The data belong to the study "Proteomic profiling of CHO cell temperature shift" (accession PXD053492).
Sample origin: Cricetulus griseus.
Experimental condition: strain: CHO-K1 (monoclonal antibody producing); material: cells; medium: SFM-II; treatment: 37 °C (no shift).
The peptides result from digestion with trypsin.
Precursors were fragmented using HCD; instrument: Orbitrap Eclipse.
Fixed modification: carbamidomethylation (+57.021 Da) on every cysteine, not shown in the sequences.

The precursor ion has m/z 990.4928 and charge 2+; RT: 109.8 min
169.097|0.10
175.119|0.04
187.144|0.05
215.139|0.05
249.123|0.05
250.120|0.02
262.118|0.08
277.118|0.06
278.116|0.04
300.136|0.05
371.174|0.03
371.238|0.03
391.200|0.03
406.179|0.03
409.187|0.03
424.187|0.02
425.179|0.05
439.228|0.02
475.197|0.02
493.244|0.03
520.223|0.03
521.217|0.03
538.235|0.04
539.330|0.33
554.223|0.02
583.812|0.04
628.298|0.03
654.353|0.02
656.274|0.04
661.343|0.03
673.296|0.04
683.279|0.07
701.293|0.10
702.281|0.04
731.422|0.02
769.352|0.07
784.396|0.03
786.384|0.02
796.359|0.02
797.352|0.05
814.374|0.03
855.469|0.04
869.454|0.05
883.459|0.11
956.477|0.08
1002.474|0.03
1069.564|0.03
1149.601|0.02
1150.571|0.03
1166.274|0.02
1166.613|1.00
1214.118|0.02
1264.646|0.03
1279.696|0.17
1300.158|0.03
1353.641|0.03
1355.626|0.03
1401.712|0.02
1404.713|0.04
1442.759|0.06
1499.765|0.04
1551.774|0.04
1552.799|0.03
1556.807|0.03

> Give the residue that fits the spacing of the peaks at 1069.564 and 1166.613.
A residue mass of 97.053, that of proline (P), matches the observed gap of 97.049.

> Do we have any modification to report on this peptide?
Modifications to report: none.

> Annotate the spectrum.
internal-PA 169.097
y1 175.119
a2 249.123
internal-FN 262.118
b2 277.118
y3 371.238
internal-NYL 391.200
b3-H2O 406.179
internal-FFN 409.187
b3 424.187
internal-FNY 425.179
b4-H2O 520.223
b4 538.235
y5 539.330
y11 2+ 583.812
y6 654.353
a5 673.296
b5-H2O 683.279
b5 701.293
a6 786.384
b6-H2O 796.359
b6-NH3 797.352
b6 814.374
y8 869.454
y9 956.477
y10 1069.564
y11-NH3 1149.601
y11 1166.613
y12 1279.696
y13 1442.759
y14 1556.807

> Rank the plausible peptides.
1. EFFNYLPLSSQDPAPVR, very high

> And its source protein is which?
Propionyl-CoA carboxylase beta chain, mitochondrial (Pccb, A0A8C2LTG5), residues 273 to 289; it is shared, with other genes numbering 2.

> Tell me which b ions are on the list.
b2, b3, b4, b5 and b6.